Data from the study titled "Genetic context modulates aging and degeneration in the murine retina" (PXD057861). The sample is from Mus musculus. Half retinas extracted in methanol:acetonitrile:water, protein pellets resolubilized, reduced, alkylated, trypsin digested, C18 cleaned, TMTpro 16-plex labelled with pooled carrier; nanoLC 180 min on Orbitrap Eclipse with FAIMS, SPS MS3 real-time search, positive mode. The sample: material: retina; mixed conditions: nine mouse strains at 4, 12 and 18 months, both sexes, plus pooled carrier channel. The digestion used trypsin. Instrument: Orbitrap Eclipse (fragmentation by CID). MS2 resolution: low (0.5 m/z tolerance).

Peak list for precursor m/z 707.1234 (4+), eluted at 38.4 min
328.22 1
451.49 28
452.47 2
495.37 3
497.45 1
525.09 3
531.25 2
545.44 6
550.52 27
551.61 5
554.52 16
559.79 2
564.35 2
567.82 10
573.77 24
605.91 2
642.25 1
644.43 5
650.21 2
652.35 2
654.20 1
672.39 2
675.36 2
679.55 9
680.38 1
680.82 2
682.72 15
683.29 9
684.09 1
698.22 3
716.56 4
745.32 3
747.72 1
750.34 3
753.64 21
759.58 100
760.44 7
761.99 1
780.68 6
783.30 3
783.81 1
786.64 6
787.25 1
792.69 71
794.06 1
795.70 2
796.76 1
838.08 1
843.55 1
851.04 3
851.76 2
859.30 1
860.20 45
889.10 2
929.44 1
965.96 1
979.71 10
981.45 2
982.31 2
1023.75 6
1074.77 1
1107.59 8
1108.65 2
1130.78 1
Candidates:
1. (tmtpro)-DK(tmtpro)HEGQGETQPDDTEVK(tmtpro): secure, 99%
Molecular formula: C101[13C]21H196N26[15N]6O43
Monoisotopic mass: 2824.4661 Da
Mass error: -0.6 ppm
Share of listed intensity explained: 70%
Precursor neutral mass: 2824.464 Da
What each peak is:
451.49 y1
452.47 y1 iso1
495.37 b3++
550.52 y2
551.61 y2 iso1
554.52 y7++
573.77 b10+++
679.55 y3
680.38 y3 iso1
759.58 b15+++
780.68 y4
792.69 b16+++
851.04 b10-H2O++
860.20 b10++
1023.75 b13++
1107.59 y7
1108.65 y7 iso1